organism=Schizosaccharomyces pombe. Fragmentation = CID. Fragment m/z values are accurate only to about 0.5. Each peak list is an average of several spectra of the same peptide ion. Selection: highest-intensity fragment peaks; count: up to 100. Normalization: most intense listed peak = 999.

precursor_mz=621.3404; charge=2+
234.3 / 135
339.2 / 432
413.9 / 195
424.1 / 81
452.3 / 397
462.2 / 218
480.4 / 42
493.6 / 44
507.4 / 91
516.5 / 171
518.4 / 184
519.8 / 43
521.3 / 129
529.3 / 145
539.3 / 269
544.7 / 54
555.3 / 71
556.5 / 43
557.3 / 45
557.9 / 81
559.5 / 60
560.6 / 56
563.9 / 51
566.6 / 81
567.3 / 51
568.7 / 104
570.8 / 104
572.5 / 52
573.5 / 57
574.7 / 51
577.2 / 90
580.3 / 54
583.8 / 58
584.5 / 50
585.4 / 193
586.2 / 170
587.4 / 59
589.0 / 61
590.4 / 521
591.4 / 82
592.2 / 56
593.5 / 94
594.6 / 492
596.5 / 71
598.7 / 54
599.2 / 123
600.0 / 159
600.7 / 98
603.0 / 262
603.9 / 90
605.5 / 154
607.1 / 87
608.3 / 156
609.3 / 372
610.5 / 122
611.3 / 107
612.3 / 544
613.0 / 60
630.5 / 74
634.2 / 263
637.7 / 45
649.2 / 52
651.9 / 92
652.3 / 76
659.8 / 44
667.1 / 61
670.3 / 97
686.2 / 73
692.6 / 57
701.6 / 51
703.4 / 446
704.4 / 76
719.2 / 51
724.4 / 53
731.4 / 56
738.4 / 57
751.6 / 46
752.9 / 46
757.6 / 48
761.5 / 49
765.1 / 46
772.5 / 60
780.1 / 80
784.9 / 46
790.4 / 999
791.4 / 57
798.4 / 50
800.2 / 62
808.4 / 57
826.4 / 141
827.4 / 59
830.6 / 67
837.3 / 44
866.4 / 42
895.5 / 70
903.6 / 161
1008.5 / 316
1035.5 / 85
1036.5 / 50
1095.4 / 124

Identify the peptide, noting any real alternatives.
  E[Glu->pyro-Glu]VQLSLQDISK	high, 99%

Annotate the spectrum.
234.3 [y2], 339.2 [b3], 452.3 [b4], 462.2 [y4], 516.5 [y9 2+], 521.3 [b5-H2O], 539.3 [b5], 590.4 [y5], 591.4 [y5 isotope], 612.3 [p-H2O 2+], 652.3 [b6], 703.4 [y6], 704.4 [y6 isotope], 772.5 [y7-H2O], 790.4 [y7], 791.4 [y7 isotope], 895.5 [b8], 903.6 [y8], 1008.5 [b9], 1095.4 [b10]

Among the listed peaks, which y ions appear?
y2, y4, y5, y6, y7, y8 and y9.